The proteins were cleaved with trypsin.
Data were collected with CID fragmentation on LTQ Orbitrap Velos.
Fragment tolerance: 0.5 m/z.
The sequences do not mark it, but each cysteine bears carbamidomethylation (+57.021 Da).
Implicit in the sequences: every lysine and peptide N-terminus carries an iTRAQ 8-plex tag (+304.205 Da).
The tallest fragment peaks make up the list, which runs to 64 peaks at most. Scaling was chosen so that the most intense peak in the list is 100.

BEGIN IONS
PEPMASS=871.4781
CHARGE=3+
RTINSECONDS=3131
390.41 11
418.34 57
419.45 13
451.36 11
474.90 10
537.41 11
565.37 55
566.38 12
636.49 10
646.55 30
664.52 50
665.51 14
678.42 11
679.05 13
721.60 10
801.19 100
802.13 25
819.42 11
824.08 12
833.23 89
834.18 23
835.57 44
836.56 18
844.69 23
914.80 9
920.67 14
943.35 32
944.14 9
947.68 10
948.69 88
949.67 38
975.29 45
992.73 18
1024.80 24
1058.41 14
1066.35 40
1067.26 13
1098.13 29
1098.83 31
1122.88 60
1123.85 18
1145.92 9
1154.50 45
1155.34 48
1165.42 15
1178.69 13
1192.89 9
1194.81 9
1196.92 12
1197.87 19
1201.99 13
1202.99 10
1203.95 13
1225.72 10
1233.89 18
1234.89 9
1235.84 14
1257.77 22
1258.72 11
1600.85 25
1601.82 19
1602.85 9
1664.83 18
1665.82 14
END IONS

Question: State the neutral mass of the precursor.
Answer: The neutral mass is 2611.412 Da, from (m/z − 1.00728) × 3.

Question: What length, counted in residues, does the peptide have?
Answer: 17 residues in total.

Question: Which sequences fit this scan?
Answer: LFVGNLPPDITEEEM(+15.99)RK (prob. 0.99)

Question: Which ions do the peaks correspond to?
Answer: [(390.41, "a1"), (418.34, "b1"), (419.45, "b1 iso1"), (451.36, "y1"), (537.41, "a2"), (565.37, "b2"), (566.38, "b2 iso1"), (636.49, "a3"), (646.55, "b3-H2O"), (664.52, "b3"), (665.51, "b3 iso1"), (678.42, "y8++"), (721.60, "b4"), (801.19, "b12++"), (824.08, "y11-H2O++"), (833.23, "y11++"), (835.57, "b5"), (836.56, "b5 iso1"), (920.67, "a6"), (948.69, "b6"), (949.67, "b6 iso1"), (975.29, "y14++"), (1024.80, "y15++"), (1098.13, "y16++"), (1225.72, "y7-NH3"), (1257.77, "b9"), (1258.72, "b9 iso1"), (1600.85, "b12"), (1601.82, "b12 iso1"), (1664.83, "y11"), (1665.82, "y11 iso1")]

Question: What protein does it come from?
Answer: Non-POU domain-containing octamer-binding protein (Nono, Q5FVM4, Rattus norvegicus), residues 81 to 97.

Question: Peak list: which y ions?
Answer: y1, y8, y11, y14, y15 and y16.